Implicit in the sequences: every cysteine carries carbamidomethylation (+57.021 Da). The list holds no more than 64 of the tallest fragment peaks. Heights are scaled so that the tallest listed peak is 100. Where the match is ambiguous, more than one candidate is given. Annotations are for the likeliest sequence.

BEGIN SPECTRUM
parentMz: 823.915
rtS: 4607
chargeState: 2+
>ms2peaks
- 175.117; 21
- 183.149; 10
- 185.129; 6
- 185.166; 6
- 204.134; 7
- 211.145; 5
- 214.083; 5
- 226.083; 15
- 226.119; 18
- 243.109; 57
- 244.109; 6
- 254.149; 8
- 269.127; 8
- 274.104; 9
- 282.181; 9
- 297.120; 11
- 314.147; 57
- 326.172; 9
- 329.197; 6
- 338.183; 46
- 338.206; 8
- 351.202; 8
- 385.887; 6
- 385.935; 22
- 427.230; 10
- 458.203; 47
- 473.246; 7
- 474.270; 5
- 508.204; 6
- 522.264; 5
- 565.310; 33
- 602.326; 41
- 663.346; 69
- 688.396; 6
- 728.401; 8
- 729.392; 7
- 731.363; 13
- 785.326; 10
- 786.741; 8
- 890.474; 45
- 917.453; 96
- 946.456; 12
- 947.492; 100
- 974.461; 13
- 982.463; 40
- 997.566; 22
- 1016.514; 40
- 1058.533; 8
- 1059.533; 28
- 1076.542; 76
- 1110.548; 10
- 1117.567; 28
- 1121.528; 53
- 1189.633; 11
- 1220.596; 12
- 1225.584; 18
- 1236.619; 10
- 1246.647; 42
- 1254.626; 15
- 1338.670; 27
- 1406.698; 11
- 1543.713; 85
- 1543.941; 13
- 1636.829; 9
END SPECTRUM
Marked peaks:
- y2 +GK, 204.134
- y3 +F, 351.202
- y6 +TYI, 728.401
- y8 +MD, 974.461
- y9 +F, 1121.528
- y10 +V, 1220.596
- b2 +NQ, 243.109
- b3 +A, 314.147
- b4 +L, 427.230
- b2-17, 226.083
- b3-17, 297.120
Candidates, best first:
1) NQALVFMDTYIFGK (secure, 99%)
PTMs: none | Formula: C77H115N17O21S | Protein match: DUF3798 domain-containing protein (FUT82_04205, A0A0B7GZD5) | Residues whose order the peaks leave open: N1-Q2, M7-D8, T9-I11, G13-K14

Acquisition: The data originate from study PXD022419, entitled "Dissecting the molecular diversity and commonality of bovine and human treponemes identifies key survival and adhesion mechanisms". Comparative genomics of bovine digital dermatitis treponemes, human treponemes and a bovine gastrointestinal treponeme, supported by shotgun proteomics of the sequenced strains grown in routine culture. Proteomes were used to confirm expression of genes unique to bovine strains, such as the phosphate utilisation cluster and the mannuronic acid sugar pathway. Sample conditions: organism: Treponema phagedenis; material: cell pellet. Proteins were cut into peptides with trypsin. Instrument | Q Exactive.